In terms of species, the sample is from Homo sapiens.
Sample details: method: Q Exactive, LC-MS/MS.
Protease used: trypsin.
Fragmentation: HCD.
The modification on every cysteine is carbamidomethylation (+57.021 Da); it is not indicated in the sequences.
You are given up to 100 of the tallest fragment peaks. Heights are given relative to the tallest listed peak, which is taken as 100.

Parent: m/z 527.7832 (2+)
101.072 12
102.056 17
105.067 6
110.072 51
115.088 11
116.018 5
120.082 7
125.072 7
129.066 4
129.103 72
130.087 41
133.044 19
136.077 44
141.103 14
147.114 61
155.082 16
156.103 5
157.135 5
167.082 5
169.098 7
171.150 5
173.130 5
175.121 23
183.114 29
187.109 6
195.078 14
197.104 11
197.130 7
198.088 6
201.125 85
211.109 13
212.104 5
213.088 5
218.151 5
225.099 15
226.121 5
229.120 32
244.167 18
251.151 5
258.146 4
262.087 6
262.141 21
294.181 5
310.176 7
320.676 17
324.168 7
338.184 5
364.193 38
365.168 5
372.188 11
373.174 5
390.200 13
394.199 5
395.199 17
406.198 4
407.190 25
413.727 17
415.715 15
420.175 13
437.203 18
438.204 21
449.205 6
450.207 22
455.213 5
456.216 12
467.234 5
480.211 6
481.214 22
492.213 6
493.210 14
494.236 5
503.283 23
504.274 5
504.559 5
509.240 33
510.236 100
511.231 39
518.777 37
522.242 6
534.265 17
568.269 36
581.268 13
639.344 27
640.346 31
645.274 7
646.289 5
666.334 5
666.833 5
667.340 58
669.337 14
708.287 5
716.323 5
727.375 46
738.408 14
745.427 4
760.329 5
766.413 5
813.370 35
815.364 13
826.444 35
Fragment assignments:
* 147.114 = y1
* 262.141 = y2
* 390.200 = y3
* 503.283 = y4
* 640.346 = y5
* 320.676 = y5++
* 727.375 = y6
* 364.193 = y6++
* 826.444 = y7
* 413.727 = y7++
* 229.120 = b2
* 129.103 = y1-H2O
* 130.087 = y1-NH3
* 372.188 = y3-H2O
* 373.174 = y3-NH3
* 211.109 = b2-H2O
* 310.176 = b3-H2O
* 534.265 = b5-H2O
* 102.056 = a1
* 201.125 = a2
* 518.777 = precursor-H2O++
* 324.168 = internal-VSH
* 338.184 = internal-SHL
* 494.236 = internal-HLQD
* 101.072 = Imm-Q
* 110.072 = Imm-H
Likeliest peptide: Q[+0.9840]VVSHLQDK [0.99]
PTMs: deamidation on Q1; Chemical formula: C45H75N13O16; Calculated monoisotopic mass: 1053.5455 Da; Precursor mass error: +6.0 ppm; Explained intensity: 42%; Backbone bonds with an ion: 7 of 8; Protein match: 17-beta-hydroxysteroid dehydrogenase type 6 (HSD17B6, O14756); Taxon: Homo sapiens